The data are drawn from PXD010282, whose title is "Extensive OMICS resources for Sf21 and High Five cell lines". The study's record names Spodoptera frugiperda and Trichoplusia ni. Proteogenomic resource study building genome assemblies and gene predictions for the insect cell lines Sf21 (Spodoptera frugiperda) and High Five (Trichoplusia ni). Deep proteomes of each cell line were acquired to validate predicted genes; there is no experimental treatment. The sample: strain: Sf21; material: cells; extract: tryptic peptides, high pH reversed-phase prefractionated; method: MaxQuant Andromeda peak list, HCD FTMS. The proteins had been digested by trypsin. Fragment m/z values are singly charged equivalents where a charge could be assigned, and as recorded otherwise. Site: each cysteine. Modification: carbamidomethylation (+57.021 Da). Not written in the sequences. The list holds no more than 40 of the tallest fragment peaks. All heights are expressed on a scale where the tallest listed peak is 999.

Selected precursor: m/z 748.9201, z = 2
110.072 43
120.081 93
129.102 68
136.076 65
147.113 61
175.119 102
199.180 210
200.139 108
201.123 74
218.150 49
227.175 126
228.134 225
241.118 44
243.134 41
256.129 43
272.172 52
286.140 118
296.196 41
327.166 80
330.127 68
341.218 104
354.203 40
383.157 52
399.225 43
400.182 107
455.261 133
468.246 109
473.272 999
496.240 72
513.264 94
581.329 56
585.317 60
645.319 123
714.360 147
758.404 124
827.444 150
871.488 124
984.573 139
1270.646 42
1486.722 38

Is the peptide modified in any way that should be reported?
None to report.

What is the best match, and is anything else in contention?
GDINILLLGDPGTAK
Reliability: secure
Not ruled out: -

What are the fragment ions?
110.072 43 ?
120.081 93 ?
129.102 68 y1-H2O
136.076 65 ?
147.113 61 y1
175.119 102 ?
199.180 210 IL-CO internal
200.139 108 y2-H2O
201.123 74 y2-NH3
218.150 49 y2
227.175 126 IL internal
228.134 225 IN internal
241.118 44 ?
243.134 41 ?
256.129 43 PGT internal
272.172 52 ?
286.140 118 b3
296.196 41 ?
327.166 80 PGTA internal
330.127 68 ?
341.218 104 INI internal
354.203 40 ?
383.157 52 b4-NH3
399.225 43 LLGD internal
400.182 107 b4
455.261 133 y5-H2O
468.246 109 ?
473.272 999 y5
496.240 72 b5-NH3
513.264 94 b5
581.329 56 ?
585.317 60 ?
645.319 123 y7
714.360 147 ?
758.404 124 y8
827.444 150 ?
871.488 124 y9
984.573 139 y10
1270.646 42 ?
1486.722 38 ?